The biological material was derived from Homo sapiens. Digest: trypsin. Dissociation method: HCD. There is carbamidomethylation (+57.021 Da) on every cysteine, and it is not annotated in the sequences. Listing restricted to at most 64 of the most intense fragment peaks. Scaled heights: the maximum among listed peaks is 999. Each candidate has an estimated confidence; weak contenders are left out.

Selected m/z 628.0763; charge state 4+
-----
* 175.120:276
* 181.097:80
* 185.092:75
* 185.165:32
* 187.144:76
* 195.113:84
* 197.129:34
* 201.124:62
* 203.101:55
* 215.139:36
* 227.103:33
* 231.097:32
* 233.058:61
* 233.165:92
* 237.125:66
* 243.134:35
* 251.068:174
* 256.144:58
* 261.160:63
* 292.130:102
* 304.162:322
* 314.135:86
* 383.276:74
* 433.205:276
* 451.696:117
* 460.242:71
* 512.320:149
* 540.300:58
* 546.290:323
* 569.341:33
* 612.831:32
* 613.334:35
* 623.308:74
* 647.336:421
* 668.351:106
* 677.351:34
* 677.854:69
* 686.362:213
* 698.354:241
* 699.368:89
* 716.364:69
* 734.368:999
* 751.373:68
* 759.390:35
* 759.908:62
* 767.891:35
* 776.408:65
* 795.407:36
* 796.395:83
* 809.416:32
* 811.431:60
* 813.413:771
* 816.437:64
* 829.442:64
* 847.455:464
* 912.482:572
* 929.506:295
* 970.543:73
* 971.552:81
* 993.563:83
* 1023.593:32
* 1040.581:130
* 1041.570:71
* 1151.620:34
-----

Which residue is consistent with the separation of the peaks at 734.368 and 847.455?
Observed difference: 113.087. Matching residue: leucine or isoleucine (L/I). Residue mass: 113.084.

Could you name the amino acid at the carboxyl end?
Arginine, symbol R.

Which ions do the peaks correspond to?
175.12 = y1; 304.16 = y2; 433.21 = y3; 546.29 = y4; 647.34 = y5; 734.37 = y6; 847.46 = y7; 383.28 = b3; 512.32 = b4; 569.34 = b5; 813.41 = b7; 912.48 = b8; 1040.58 = b9; 686.36 = b12++; 767.89 = b13++; 716.36 = y6-H2O; 829.44 = y7-H2O; 795.41 = b7-H2O; 612.83 = b11-H2O++; 677.35 = b12-H2O++; 677.85 = b12-NH3++; 185.09 = int TT-H2O; 187.14 = int TL-CO; 197.13 = int TL-H2O; 201.12 = int LS; 203.10 = int TT; 215.14 = int TL; 231.10 = int TE; 243.13 = int LE; 292.13 = int YQ; 460.24 = int KTTE; 613.33 = b11-H2O++ isotope

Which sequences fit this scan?
RLLEGEDVKTTEYQLSTLEER
ID confidence: 0.99

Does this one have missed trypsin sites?
The peptide has 2, after R1 and K9.

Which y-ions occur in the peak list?
y1, y2, y3, y4, y5, y6 and y7.

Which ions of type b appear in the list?
b3, b4, b5, b7, b8, b9, b12 and b13.

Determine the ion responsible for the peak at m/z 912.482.
m/z 912.482 is identified as b8, representing the first 8 residues (RLLEGEDV), charge 1+.